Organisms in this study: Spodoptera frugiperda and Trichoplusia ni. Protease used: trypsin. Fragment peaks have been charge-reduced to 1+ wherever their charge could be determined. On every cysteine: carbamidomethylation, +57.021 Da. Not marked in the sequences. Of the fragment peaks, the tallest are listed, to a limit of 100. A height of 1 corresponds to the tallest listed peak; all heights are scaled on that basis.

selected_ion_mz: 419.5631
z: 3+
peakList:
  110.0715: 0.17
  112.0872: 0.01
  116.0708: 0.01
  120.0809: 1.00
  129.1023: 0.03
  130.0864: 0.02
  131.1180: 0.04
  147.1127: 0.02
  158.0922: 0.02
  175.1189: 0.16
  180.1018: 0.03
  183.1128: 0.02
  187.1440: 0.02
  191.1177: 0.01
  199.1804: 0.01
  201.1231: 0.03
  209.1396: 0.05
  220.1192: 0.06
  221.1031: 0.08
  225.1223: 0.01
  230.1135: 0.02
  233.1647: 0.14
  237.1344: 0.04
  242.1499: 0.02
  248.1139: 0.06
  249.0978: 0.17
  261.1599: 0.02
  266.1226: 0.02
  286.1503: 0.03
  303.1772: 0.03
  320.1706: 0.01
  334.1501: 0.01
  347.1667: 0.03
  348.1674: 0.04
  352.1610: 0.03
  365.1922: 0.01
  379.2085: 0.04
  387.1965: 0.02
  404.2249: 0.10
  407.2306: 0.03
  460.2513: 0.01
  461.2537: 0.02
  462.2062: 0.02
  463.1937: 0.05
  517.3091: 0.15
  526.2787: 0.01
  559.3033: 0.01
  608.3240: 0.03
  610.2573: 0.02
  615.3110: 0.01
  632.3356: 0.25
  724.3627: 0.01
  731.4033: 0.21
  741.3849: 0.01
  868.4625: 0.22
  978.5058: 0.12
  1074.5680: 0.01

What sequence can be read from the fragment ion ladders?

Neutral mass 1255.667 Da (precursor m/z 419.5631, 3+).

The y series goes from the C-terminus, and its starting value is water plus a proton (19.018):
y1 175.1189: +156.1011 = R
y2 303.1772: +128.0583 = Q
y3 404.2249: +101.0477 = T
y4 517.3091: +113.0842 = L/I
y5 632.3356: +115.0265 = D
y6 731.4033: +99.0677 = V
y7 868.4625: +137.0592 = H
Difference between MH+ and the last y ion: 388.21 = a stretch of undetermined residues

The b series is read from the N-terminus and starts from a proton (1.007):
b2 261.1599: +260.1526 = a gap that may be F + L/I (this step gives no order)
b4 526.2787: +265.1188 = a gap that may be H + Q (this step gives no order)

Between the cleavages of b 261.1599 and y 868.4625, by the precursor mass: 128.06 = Q

Result: <260.1526>QHVDLTQR, incomplete where a mass is shown. Read L as L or I.

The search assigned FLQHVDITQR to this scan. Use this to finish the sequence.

The gap of 260.1526 is FL, calculated 260.152.
Its calculated mass is 1255.667 Da, and the precursor gives 1255.667.

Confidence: 99%
What each peak is: 110.07 imm H, 112.09 imm R-NH3, 120.08 imm F, 158.09 y1-NH3, 175.12 y1, 209.14 internal-HV-CO, 230.11 internal-TQ, 233.16 a2, 237.13 internal-HV, 242.15 internal-LQ, 261.16 b2, 266.12 internal-QH, 286.15 y2-NH3, 303.18 y2, 352.16 internal-HVD, 365.19 internal-QHV, 379.21 internal-LQH, 387.20 y3-NH3, 404.22 y3, 517.31 y4, 526.28 b4, 608.32 b5-NH3, 615.31 y5-NH3, 632.34 y5, 731.40 y6, 868.46 y7, 978.51 y8-H2O